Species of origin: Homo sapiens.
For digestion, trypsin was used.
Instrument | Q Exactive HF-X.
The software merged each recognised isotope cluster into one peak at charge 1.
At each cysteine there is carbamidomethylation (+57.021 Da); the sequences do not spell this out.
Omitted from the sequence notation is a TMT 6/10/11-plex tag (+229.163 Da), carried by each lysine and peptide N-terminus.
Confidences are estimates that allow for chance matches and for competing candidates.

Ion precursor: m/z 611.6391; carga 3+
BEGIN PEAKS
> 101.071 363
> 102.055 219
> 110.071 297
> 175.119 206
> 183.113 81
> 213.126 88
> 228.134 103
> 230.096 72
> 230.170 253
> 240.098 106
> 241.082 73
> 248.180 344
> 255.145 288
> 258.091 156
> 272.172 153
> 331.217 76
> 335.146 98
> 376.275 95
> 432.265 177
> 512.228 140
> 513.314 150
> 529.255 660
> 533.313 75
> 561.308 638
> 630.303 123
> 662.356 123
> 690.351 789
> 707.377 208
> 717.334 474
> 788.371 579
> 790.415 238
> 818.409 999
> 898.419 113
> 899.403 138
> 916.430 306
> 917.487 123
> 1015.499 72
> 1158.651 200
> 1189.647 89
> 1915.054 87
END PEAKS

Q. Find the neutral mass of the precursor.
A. The calculation (m/z − 1.00728) × 3 returns 1831.895 Da.

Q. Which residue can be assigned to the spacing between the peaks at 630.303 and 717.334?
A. Observed 87.031, residue mass 87.032, matched to serine (S).

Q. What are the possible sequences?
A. TTEEQVQASTPCPR
ID confidence: 0.99
Alternatives: none found

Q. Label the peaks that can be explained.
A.
101.07 → immonium Q
102.06 → immonium E
175.12 → y1
228.13 → internal-QV
230.10 → internal-PC-CO
230.17 → tag ion
255.15 → y2-NH3
258.09 → internal-PC
272.17 → y2
331.22 → b1
432.27 → b2
512.23 → y4-NH3
529.26 → y4
533.31 → a3
561.31 → b3
630.30 → y5
662.36 → a4
690.35 → b4
717.33 → y6
788.37 → y7
790.42 → a5
818.41 → b5
898.42 → y8-H2O
899.40 → y8-NH3
916.43 → y8
1015.50 → y9

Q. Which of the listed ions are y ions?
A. y1, y2, y4, y5, y6, y7, y8 and y9.